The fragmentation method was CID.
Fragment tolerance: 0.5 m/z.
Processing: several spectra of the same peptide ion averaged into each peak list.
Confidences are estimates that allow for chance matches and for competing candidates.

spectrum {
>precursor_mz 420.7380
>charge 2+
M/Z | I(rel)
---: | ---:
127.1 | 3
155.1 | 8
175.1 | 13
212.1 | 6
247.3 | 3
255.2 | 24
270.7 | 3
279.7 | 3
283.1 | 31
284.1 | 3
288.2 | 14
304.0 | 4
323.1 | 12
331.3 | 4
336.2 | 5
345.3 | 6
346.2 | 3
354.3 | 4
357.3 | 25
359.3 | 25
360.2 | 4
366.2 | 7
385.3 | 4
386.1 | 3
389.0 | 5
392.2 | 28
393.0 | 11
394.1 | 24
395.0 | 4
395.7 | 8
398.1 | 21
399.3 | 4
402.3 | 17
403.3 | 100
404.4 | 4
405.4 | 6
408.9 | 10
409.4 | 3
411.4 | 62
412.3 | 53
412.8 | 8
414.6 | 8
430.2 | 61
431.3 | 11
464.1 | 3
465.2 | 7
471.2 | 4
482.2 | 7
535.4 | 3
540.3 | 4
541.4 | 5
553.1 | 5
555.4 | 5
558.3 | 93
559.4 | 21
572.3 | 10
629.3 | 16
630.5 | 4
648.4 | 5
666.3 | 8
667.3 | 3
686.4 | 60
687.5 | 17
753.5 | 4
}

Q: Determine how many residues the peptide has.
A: The peptide is 9 residues long.

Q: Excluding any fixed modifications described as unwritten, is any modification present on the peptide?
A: No modifications to list.

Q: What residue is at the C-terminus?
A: R, that is, arginine.

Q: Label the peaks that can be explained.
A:
a2 127.1
b2 155.1
y1 175.1
b3 212.1
y5(2+) 279.7
b4 283.1
y2 288.2
y3 359.3
y3 M+1 360.2
y8(2+) 392.2
b5-17 394.1
b5-17 M+1 395.0
parent-18(2+) 411.4
y4 430.2
y4 M+1 431.3
b6-17 465.2
b6 482.2
y5-18 540.3
y5 558.3
y5 M+1 559.4
y6 629.3
b8-18 648.4
b8 666.3
b8 M+1 667.3
y7 686.4
y7 M+1 687.5

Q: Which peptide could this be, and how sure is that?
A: GPGAQAALR
Confidence: very high

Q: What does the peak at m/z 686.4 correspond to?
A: m/z: 686.4 | Ion: y7 | Description: the last 7 residues (GAQAALR), charge 1+

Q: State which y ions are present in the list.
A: y1, y2, y3, y4, y5, y6, y7 and y8.

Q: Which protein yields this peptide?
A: Small ribosomal subunit protein uS11A (rps1401, P0CT56), residues 97 to 105; number of other genes with the same peptide: 1.

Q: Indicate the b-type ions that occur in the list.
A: b2, b3, b4, b6 and b8.